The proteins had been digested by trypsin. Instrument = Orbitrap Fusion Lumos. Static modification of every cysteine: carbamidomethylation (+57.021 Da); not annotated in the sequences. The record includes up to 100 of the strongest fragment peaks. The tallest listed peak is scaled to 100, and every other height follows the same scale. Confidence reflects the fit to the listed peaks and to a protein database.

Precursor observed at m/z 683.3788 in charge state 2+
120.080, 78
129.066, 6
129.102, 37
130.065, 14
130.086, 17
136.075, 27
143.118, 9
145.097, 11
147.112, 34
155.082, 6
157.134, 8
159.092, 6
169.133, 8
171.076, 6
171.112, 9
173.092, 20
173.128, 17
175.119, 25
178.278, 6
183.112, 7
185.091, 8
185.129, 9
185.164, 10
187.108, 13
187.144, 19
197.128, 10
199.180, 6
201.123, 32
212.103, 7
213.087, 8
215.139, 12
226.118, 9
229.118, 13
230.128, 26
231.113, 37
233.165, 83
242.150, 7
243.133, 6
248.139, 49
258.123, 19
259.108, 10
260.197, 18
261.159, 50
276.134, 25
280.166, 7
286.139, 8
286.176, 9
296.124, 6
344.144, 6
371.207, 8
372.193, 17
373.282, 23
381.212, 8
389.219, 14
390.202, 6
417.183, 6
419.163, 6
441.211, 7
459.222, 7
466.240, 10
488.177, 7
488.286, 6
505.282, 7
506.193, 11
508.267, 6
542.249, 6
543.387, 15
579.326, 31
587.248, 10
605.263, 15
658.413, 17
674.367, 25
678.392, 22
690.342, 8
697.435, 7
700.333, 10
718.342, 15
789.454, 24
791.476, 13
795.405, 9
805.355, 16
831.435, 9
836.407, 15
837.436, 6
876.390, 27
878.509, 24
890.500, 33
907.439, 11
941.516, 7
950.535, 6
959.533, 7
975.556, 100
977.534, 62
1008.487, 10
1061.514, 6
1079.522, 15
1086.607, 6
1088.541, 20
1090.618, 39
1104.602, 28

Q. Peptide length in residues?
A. Peptide length = 12 residues.

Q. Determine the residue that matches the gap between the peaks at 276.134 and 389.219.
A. The observed gap, 113.085, agrees with the residue mass of leucine or isoleucine (L/I), 113.084.

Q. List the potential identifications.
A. QFLSTMDAVLLK
Confidence: firm

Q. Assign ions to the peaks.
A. 147.112: y1, 260.197: y2, 373.282: y3, 543.387: y5, 658.413: y6, 789.454: y7, 890.500: y8, 977.534: y9, 1090.618: y10, 276.134: b2, 389.219: b3, 129.102: y1-H2O, 130.086: y1-NH3, 258.123: b2-H2O, 259.108: b2-NH3, 371.207: b3-H2O, 372.193: b3-NH3, 459.222: b4-NH3, 805.355: b7-H2O, 876.390: b8-H2O, 1088.541: b10-H2O, 248.139: a2, 674.367: precursor-H2O^2+, 286.139: int(DAV), 417.183: int(MDAV), 120.080: immonium F